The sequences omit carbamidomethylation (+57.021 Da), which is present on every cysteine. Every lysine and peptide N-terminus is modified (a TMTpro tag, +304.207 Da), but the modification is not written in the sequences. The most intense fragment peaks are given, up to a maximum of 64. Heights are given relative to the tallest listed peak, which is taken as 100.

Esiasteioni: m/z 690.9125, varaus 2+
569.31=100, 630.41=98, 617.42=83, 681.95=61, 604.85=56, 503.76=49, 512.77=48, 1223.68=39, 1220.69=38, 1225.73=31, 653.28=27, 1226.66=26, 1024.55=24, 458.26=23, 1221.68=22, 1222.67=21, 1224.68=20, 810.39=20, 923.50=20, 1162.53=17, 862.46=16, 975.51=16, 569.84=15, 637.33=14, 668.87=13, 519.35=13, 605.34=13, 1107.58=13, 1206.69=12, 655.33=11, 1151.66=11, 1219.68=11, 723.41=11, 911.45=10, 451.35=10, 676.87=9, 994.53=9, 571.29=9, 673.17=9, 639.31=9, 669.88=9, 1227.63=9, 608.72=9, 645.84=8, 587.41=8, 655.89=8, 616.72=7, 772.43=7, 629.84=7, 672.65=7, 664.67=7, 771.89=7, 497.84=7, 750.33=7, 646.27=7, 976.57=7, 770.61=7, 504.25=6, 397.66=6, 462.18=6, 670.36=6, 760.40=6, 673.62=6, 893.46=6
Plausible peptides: {"TGFIAEALVR": 0.99}
PTMs: only the fixed ones
Chemical formula: C57[13C]7H106N14[15N]2O17
Protein: Gamma-glutamyltranspeptidase (KY5_6763, A0A291QJ89)
Residues: 223-232
Measured neutral mass: 1379.810 Da
Order not shown by the fragments: G2-I4
Ion assignments: 458.26 is y4 | 587.41 is y5 | 681.95 is p-H2O²⁺ | 723.41 is b4 | 923.50 is b6 | 975.51 is y9 | 994.53 is b7 | 1107.58 is b8 | 1206.69 is b9

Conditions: organism=Streptomyces formicae. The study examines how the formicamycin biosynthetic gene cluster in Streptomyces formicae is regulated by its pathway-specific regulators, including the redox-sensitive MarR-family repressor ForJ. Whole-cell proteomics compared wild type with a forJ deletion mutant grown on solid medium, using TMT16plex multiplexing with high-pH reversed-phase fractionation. Experimental condition: material: whole-cell biomass; medium: SFM agar; time: 5 days growth. The protein sample was treated with trypsin for digestion. Instrument: Orbitrap Eclipse; fragmentation: CID. Fragment m/z values are accurate only to about 0.5.